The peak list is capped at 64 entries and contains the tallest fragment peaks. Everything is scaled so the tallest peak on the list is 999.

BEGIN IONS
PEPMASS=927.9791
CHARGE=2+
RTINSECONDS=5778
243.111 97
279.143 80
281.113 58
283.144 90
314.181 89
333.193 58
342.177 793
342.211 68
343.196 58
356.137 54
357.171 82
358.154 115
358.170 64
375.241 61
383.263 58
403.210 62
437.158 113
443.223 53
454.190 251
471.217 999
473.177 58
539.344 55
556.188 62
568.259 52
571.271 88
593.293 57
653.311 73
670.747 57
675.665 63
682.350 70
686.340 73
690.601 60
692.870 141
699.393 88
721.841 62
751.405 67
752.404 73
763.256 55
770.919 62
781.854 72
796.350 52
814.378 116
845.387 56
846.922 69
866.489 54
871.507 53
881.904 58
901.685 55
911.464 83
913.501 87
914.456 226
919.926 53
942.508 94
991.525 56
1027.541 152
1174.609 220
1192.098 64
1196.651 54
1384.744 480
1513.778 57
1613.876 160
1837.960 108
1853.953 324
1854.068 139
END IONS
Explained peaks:
y6 751.41
y7 +Y 914.46
y8 +L 1027.54
y9 +F 1174.61
y11 +PI 1384.74
y11^2 692.87
y12 +E 1513.78
b2 +NQ 243.11
b3 +V 342.18
b4 +E 471.22
b5 +P 568.26
b4-NH3 454.19
a3 314.18
a4 443.22
Peptide: NQVEPIFLYFENLTK
Reliability: 99%
Modified residues: none
Precursor mass error: -6.8 ppm
Intensity explained: 49%
Bond coverage: 8 of 14
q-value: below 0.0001
Protein's organism: Bos taurus
Precursor neutral mass: 1853.944 Da
Order taken from the database: N1-Q2, F10-K15

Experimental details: Biological source: Bos taurus. Recorded for this sample: strain: Holstein (donor dams); material: pooled embryos; setting: developed in vivo; time: blastocyst. Enzyme: trypsin. For these measurements the instrument was timsTOF Pro.